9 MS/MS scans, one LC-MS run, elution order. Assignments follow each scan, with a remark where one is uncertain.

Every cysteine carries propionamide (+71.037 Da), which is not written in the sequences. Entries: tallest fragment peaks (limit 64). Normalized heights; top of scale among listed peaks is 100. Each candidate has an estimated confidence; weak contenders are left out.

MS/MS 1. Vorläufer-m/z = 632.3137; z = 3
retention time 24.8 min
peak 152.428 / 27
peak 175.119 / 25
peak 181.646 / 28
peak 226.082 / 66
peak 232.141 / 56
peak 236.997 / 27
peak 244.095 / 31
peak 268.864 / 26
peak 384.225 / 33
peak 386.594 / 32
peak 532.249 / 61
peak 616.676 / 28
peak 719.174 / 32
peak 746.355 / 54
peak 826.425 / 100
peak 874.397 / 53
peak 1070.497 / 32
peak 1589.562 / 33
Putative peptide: ENPASKPTPVQDVQGDGR - probable, 90%
Modifications: none
Monoisotopic mass: 1893.9181 Da
Error: +0.6 ppm
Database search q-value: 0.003
Species: Bos taurus
Measured neutral mass: 1893.919 Da
Specificity: one end was not made by the enzyme
Peak annotations:
y(1) 175.119
b(2)-H2O 226.082
y(2) 232.141
b(2) 244.095
int PASK 384.225
y(5) 532.249
y(7) 746.355
y(16)^2+ 826.425
y(8) 874.397

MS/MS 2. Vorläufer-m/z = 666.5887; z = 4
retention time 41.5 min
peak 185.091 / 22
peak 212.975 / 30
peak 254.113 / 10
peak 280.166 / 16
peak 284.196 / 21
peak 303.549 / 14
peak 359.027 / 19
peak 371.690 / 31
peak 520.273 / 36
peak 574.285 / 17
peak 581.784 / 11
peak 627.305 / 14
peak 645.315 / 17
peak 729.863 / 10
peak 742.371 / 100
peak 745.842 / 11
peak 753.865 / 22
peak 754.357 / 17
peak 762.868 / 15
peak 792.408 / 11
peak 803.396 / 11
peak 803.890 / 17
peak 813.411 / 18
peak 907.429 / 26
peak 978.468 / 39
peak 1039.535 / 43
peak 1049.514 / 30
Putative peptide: QDEKDKPQANVPSSVPSLPAGSGPEK picked at isotope +1 - uncertain, 60%
Measured neutral mass: 2662.326 Da (M+1 peak)
Peak annotations:
int PS 185.091
y(8)^2+ 371.690
y(11)^2+ 520.273
y(6) 574.285
b(11)^2+ 627.305
y(7) 645.315
y(8) 742.371
b(14)-H2O^2+ 753.865
b(14)-NH3^2+ 754.357
b(14)^2+ 762.868
b(15)-H2O^2+ 803.396
b(15)-NH3^2+ 803.890
y(11) 1039.535

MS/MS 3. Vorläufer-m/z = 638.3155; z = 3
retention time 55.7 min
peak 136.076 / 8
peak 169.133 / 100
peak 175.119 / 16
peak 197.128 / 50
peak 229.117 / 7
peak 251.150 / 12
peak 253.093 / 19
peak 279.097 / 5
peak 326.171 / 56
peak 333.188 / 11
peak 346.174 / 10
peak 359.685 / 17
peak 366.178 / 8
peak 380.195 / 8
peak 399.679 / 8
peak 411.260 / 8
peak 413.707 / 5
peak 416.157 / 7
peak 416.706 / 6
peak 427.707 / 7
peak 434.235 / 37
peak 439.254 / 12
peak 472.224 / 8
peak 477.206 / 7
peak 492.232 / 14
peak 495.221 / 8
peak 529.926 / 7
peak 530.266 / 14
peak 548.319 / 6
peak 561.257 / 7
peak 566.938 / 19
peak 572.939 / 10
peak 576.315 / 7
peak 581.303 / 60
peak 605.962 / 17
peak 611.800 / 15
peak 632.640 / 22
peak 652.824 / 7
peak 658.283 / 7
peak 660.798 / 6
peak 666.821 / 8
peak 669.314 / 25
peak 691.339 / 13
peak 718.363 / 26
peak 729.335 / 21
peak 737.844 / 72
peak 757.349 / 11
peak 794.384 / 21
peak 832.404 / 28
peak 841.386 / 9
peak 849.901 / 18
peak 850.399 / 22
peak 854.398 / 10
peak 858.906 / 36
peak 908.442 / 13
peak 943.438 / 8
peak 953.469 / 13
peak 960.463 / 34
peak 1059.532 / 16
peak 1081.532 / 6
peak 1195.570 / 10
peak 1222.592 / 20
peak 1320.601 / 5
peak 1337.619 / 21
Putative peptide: PVELHDYVQNHFTSAR - secure, 99%
Modifications: none
Monoisotopic mass: 1911.9228 Da
Error: +1.0 ppm
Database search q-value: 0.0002
Measured neutral mass: 1911.925 Da
Specificity: one end was not made by the enzyme
Peak annotations:
imm. Y 136.076
a(2) 169.133
y(1) 175.119
b(2) 197.128
int VE 229.117
int LH 251.150
int HD 253.093
int DY 279.097
b(3) 326.171
y(3) 333.188
b(6)^2+ 346.174
y(6)^2+ 359.685
int LHD 366.178
int ELH 380.195
a(4) 411.260
int HDY 416.157
y(7)^2+ 416.706
b(7)^2+ 427.707
y(4) 434.235
b(4) 439.254
y(8)-NH3^2+ 472.224
int ELHD 495.221
y(13)^3+ 529.926
y(9)^2+ 530.266
a(5) 548.319
y(14)^3+ 572.939
b(5) 576.315
y(5) 581.303
y(15)^3+ 605.962
y(10)^2+ 611.800
parent-NH3^3+ 632.640
y(11)-NH3^2+ 660.798
b(11)^2+ 666.821
y(11)^2+ 669.314
b(6) 691.339
y(6) 718.363
y(12)-NH3^2+ 729.335
y(12)^2+ 737.844
y(13)^2+ 794.384
y(7) 832.404
y(14)-H2O^2+ 849.901
y(14)-NH3^2+ 850.399
b(7) 854.398
y(14)^2+ 858.906
y(15)^2+ 908.442
y(8)-NH3 943.438
b(8) 953.469
y(8) 960.463
y(9) 1059.532
b(9) 1081.532
b(10) 1195.570
y(10) 1222.592
y(11)-NH3 1320.601
y(11) 1337.619

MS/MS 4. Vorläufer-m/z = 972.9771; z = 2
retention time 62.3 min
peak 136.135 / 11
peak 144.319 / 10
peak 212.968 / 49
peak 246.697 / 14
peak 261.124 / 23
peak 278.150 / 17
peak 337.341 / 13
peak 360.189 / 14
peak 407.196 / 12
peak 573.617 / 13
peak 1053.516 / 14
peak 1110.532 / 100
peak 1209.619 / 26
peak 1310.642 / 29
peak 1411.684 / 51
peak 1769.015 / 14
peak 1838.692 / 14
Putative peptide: SSPYVTTVGGTSFQNPFR - probable, 90%
Modifications: none
Monoisotopic mass: 1943.9377 Da
Error: +1.0 ppm
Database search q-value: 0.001
Species: Bos taurus
Measured neutral mass: 1943.940 Da
Specificity: one end was not made by the enzyme
Peak annotations:
int PY 261.124
int PYV 360.189
y(9) 1053.516
y(10) 1110.532
y(11) 1209.619
y(12) 1310.642
y(13) 1411.684

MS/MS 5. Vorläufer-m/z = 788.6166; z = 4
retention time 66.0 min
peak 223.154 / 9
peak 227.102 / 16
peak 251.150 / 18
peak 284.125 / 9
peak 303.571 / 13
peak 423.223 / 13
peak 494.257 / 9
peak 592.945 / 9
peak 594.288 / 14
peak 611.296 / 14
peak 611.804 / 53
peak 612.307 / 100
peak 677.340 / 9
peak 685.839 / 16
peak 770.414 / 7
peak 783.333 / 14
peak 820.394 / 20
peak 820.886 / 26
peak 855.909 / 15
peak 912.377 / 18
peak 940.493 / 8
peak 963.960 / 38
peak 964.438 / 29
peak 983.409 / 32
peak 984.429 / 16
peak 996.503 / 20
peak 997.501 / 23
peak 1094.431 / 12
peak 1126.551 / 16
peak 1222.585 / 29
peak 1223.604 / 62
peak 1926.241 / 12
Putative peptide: HIDIDPNNAHILDGNATDLQAECDAFEK picked at isotope +1 - probable, 90%
Modifications: only the fixed ones
Monoisotopic mass: 3149.4360 Da
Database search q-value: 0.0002
Species: Bos taurus
Measured neutral mass: 3150.437 Da (M+1 peak)
Peak annotations:
a(2) 223.154
b(2) 251.150
y(3) 423.223
y(4) 494.257
b(5) 594.288
b(11)-H2O^2+ 611.804
b(11)-H2O^2+ isotope 612.307
b(12)^2+ 677.340
y(6) 783.333
b(15)^2+ 820.394
b(16)^2+ 855.909
y(7) 912.377
b(18)^2+ 963.960
y(8) 983.409
y(9)-NH3 1094.431
b(11)-H2O 1222.585

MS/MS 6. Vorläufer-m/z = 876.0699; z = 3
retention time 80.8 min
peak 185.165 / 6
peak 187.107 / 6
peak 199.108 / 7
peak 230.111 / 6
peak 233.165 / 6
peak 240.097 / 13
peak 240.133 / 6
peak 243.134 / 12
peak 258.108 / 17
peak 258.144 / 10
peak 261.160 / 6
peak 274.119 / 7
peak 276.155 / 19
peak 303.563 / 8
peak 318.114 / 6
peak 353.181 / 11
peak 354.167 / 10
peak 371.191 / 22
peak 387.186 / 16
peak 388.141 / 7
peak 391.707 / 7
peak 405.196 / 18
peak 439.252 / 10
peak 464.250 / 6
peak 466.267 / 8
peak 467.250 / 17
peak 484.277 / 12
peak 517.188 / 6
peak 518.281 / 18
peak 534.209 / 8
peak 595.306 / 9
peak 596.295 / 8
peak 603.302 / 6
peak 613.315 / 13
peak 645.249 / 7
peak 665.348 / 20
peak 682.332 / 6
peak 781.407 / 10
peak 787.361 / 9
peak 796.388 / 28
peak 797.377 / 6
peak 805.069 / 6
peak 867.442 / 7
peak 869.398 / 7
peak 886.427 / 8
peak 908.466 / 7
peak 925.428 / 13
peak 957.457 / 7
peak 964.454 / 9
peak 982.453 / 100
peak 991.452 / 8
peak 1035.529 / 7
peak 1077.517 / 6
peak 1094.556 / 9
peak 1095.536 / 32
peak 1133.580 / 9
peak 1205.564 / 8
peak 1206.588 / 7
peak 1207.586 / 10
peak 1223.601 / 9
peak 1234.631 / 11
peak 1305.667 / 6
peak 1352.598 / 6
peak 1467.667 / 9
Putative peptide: QELIECVAN[+0.9840]SDEQLGEMFLEEK - uncertain, 45% / QELIECVANSDEQLGEMFLEEK picked at isotope +1 - uncertain, 40%
Species: Bos taurus
Measured neutral mass: 2625.188 Da
Peak annotations (top candidate):
a(2) 230.111
int FL-CO 233.165
b(2)-H2O 240.097
int EL 243.134
b(2) 258.108
y(2)-H2O 258.144
int FL 261.160
int CV 274.119
y(2) 276.155
int GEM 318.114
b(3)-H2O 353.181
b(3)-NH3 354.167
b(3) 371.191
y(3)-H2O 387.186
y(3) 405.196
b(4)-H2O 466.267
b(4)-NH3 467.250
b(4) 484.277
y(4) 518.281
b(5)-H2O 595.306
b(5)-NH3 596.295
y(10)-H2O^2+ 603.302
b(5) 613.315
y(5) 665.348
b(6) 787.361
y(6) 796.388
b(7)-NH3 869.398
b(7) 886.427
y(7) 925.428
b(8) 957.457
y(8)-H2O 964.454
y(8) 982.453
y(9)-H2O 1077.517
y(9) 1095.536
y(10) 1223.601
y(12) 1467.667

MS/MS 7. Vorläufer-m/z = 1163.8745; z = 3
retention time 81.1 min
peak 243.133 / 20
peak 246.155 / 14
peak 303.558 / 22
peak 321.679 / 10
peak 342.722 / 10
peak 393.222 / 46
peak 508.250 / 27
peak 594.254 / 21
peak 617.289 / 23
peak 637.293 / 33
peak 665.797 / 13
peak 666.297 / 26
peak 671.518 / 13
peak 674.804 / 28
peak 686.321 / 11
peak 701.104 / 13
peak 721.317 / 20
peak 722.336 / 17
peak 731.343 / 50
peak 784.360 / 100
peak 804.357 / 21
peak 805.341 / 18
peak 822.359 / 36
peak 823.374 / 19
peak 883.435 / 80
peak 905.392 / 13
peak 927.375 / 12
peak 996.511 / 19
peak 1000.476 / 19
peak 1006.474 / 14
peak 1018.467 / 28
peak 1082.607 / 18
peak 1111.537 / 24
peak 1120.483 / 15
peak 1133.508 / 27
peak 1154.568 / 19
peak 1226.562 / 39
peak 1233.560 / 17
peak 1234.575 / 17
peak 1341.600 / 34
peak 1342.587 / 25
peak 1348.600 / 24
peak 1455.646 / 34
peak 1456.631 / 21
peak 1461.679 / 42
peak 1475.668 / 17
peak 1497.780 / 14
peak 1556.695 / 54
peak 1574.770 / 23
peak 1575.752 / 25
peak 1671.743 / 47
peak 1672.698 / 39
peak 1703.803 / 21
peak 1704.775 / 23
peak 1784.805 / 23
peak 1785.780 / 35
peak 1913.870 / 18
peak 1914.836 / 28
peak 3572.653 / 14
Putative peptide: EVPEHETPVDTNLIELDTNDDDIVFEDFAR picked at isotope +2 - favoured, 80% / EVPEHETPVDTNLIELDTN[+0.9840]DDDIVFEDFAR picked at isotope +1 - outside chance, 20%
Species: Bos taurus
Measured neutral mass: 3488.602 Da (M+2 peak)
Peak annotations (top candidate):
int IE 243.133
y(2) 246.155
y(3) 393.222
y(4) 508.250
int PEHET 594.254
y(5) 637.293
b(12)-H2O^2+ 665.797
b(12)-NH3^2+ 666.297
b(12)^2+ 674.804
b(6) 721.317
b(13)-H2O^2+ 722.336
b(13)^2+ 731.343
y(6) 784.360
b(7)-H2O 804.357
b(7) 822.359
y(7) 883.435
y(8) 996.511
b(9)-H2O 1000.476
b(9) 1018.467
y(9) 1111.537
b(10) 1133.508
y(10) 1226.562
b(11) 1234.575
y(11) 1341.600
b(12) 1348.600
y(12) 1455.646
b(13) 1461.679
y(13) 1556.695
b(14) 1574.770
b(15) 1703.803
y(15) 1784.805
y(16) 1913.870

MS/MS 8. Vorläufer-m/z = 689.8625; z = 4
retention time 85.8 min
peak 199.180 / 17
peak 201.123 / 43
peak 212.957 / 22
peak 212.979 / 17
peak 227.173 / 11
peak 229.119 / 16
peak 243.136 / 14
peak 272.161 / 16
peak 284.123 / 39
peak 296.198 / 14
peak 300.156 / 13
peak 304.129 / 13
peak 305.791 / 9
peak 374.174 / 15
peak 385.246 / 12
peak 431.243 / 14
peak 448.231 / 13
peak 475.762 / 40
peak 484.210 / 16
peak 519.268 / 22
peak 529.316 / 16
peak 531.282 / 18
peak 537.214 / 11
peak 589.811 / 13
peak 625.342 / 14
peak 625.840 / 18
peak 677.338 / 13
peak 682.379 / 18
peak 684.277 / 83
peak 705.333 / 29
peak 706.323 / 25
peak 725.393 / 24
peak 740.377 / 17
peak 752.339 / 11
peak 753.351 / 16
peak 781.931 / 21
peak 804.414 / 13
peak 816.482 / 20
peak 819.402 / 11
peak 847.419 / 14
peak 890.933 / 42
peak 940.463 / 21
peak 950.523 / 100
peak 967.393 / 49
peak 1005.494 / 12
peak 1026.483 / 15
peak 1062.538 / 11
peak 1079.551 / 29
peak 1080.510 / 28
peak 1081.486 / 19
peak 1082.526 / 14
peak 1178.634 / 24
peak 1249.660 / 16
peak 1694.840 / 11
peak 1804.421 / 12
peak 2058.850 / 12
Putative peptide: M[+15.9949]FQNFPADLLLSLAVEPLTAHFHK picked at isotope +1 - probable, 90%
Modifications: oxidation on M1
Monoisotopic mass: 2754.4203 Da
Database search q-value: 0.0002
Species: Bos taurus
Measured neutral mass: 2755.421 Da (M+1 peak)
Peak annotations:
int LL-CO 199.180
int LS 201.123
int LL 227.173
int DL 229.119
int SLA 272.161
int PAD 284.123
int ADL 300.156
int LSLA 385.246
y(3) 431.243
y(8)^2+ 475.762
y(9)-H2O^2+ 531.282
b(4) 537.214
y(10)^2+ 589.811
y(11)^2+ 625.342
y(11)^2+ isotope 625.840
b(5) 684.277
y(13)^2+ 725.393
y(6) 740.377
y(14)^2+ 781.931
y(8) 950.523
b(8) 967.393
y(9)-NH3 1062.538
y(9) 1079.551
y(10) 1178.634
y(11) 1249.660

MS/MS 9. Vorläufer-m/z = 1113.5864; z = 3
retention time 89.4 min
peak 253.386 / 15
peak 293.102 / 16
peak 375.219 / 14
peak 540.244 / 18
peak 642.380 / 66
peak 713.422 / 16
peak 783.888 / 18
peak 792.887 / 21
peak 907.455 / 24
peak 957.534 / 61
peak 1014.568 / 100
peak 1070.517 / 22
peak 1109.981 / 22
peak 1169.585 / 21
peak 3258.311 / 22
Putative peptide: EALDHLVEYVAQNTPIMWLVGPFAPGIVEK picked at isotope +2 - favoured, 80% / EALDHLVEYVAQN[+0.9840]TPIMWLVGPFAPGIVEK picked at isotope +1 - outside chance, 5%
Species: Bos taurus
Measured neutral mass: 3337.737 Da (M+2 peak)
Peak annotations (top candidate):
y(3) 375.219
y(6) 642.380
y(7) 713.422
b(14)-NH3^2+ 783.888
b(8) 907.455
y(9) 957.534
y(10) 1014.568
b(9) 1070.517
b(10) 1169.585

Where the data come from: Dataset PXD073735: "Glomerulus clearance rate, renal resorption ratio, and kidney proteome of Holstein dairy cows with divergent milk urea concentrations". The sample material stems from Bos taurus. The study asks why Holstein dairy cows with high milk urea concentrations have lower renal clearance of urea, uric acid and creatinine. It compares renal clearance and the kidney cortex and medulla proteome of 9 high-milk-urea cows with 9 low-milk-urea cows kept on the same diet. The digest was prepared with trypsin. Recorded on Q Exactive HF.